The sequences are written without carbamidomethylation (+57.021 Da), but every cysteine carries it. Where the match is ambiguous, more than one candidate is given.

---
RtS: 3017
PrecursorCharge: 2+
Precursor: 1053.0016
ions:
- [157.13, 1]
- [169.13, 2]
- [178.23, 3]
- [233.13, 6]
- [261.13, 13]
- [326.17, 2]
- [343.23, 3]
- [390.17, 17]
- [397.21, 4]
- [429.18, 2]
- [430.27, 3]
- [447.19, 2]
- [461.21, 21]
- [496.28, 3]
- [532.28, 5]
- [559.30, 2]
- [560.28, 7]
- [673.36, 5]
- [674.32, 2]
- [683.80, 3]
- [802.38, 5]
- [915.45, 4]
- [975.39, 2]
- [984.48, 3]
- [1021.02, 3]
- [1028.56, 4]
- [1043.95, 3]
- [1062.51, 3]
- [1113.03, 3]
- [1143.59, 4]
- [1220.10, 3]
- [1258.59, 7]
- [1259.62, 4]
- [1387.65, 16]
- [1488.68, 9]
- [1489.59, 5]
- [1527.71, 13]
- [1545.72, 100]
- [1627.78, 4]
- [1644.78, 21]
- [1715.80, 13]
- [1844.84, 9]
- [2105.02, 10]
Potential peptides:
- M[+15.9949]LEAVGTEDDLLENESPVK (very high, 99%)
Formula: C88H145N21O36S; Intensity explained: 76%; Bond coverage: 13 of 18; Stretches of unproven order: M1-L2, E8-D9, P17-K19
Fragment matches:
  233.13 a2
  261.13 b2
  343.23 y3
  390.17 b3
  397.21 b4-CH4SO
  430.27 y4
  461.21 b4
  532.28 a5
  559.30 y5
  560.28 b5
  673.36 y6
  802.38 y7
  1028.56 y9
  1143.59 y10
  1387.65 y12
  1488.68 y13
  1527.71 y14-H2O
  1545.72 y14
  1627.78 y15-NH3
  1644.78 y15
  1844.84 y17

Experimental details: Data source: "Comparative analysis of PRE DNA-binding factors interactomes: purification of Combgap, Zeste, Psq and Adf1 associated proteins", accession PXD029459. The sample was sourced from Drosophila melanogaster. Recorded for this sample: strain: S2 cells; material: nuclear extract; extract: immunoprecipitation eluate. The proteins were cleaved with trypsin. The instrument used was Orbitrap Fusion Lumos.